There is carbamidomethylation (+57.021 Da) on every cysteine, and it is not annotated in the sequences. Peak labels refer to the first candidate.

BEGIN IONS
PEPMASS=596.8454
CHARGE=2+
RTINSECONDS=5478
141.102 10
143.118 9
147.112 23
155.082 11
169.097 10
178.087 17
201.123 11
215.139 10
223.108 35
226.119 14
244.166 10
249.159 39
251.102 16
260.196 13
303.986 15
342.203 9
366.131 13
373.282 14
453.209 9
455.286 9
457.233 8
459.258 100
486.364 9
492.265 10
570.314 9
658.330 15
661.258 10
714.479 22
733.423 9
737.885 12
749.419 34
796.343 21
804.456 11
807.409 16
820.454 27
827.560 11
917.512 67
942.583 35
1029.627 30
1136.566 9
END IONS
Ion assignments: y1 +K = 147.112, y2 +L = 260.196, y3 +L = 373.282, y4 +I = 486.364, y6 +DI = 714.479, y7 +I = 827.560, y8 +D = 942.583, y9 +S = 1029.627, b2 +YS = 251.102, b3 +D = 366.131, a2 = 223.108, internal-IDI = 342.203, internal-IDII = 455.286
Call: YSDIDIILLK
Confidence in the match: almost certain, 99%
PTMs: none
Calculated monoisotopic mass: 1191.6751 Da
Precursor mass error: +1.0 ppm
Backbone bonds with an ion: 8 of 9
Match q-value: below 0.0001
Precursor neutral mass: 1191.676 Da
Residues whose order the peaks leave open: D5-I6

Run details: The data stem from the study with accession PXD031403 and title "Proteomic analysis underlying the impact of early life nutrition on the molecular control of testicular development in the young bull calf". The analysed material came from Bos taurus. Experimental condition: material: testes parenchyma. Protein digestion was performed with trypsin. Instrument used: Q Exactive. Fragmentation used: HCD.